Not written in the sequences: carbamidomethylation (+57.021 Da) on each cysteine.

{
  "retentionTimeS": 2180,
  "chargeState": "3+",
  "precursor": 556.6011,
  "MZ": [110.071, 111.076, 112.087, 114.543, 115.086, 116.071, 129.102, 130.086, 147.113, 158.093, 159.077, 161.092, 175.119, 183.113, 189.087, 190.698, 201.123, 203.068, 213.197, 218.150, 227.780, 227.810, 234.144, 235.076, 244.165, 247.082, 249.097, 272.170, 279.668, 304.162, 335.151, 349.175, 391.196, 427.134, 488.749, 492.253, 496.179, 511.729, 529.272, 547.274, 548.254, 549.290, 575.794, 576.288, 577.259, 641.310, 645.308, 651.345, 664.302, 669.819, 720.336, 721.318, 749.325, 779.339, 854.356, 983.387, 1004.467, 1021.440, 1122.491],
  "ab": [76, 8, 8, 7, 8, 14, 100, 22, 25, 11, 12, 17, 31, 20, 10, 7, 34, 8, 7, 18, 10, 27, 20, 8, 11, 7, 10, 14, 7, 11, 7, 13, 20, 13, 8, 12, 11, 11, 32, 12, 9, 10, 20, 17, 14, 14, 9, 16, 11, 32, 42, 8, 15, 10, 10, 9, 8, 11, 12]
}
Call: EVTGMSSSKREEEAK
Certainty: almost certain
Mods: none; Theoretical neutral mass: 1666.7832 Da; Error: -1.0 ppm; Intensity explained: 34%; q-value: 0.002; Organism: Mus musculus; Observed mass: 1666.781 Da
Peak assignments: 112.087 imm. R-17; 129.102 y1-18; 130.086 y1-17; 147.113 y1; 201.123 a2; 218.150 y2; 488.749 y8(2+); 575.794 y10(2+); 641.310 y11(2+); 669.819 y12(2+); 720.336 y13(2+); 779.339 b8

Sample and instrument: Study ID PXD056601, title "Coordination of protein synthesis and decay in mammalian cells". Source species: Mus musculus. The peptides come from proteins digested with trypsin. Instrument: Orbitrap Exploris 480; fragmentation: HCD.